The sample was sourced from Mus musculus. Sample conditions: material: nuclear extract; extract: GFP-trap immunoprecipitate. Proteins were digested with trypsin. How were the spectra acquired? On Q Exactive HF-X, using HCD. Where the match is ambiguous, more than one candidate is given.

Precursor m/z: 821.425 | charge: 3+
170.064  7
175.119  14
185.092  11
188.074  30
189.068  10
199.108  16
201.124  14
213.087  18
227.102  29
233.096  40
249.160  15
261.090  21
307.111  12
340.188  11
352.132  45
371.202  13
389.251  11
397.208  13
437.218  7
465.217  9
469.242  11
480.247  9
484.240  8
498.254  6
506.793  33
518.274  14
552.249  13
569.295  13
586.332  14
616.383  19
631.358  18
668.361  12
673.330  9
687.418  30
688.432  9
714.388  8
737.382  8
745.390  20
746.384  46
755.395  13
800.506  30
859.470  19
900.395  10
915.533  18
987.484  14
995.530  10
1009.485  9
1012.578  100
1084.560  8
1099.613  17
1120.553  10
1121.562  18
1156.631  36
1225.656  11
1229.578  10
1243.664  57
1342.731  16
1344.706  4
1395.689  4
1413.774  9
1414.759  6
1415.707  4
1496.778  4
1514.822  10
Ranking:
#1 GMYLSPEGLTAVSGSPDLANLTLR (confidence 99%)
PTMs: none | Elemental formula: C107H176N28O36S | Monoisotopic mass: 2461.2523 Da | Matched intensity: 56% | Cleavages seen: 17 of 23 | Organism: Mus musculus | Precursor neutral mass: 2461.253 Da | Residues whose order the peaks leave open: G1-M2, P6-L9, N20-L21, T22-L23
Matched peaks: y1 at 175.119, int SP at 185.092, b2 at 189.068, int PE-CO at 199.108, int LS at 201.124, int PD at 213.087, int PE at 227.102, b3 at 352.132, y3 at 389.251, int PEGL at 397.208, b4 at 465.217, int PEGLT at 498.254, y9^2 at 506.793, b5 at 552.249, int PEGLTA at 569.295, y5 at 616.383, y6 at 687.418, y7 at 800.506, y8 at 915.533, y9 at 1012.578, y10 at 1099.613, y11 at 1156.631, y12-H2O at 1225.656, y12 at 1243.664, y13 at 1342.731, y14 at 1413.774, y15 at 1514.822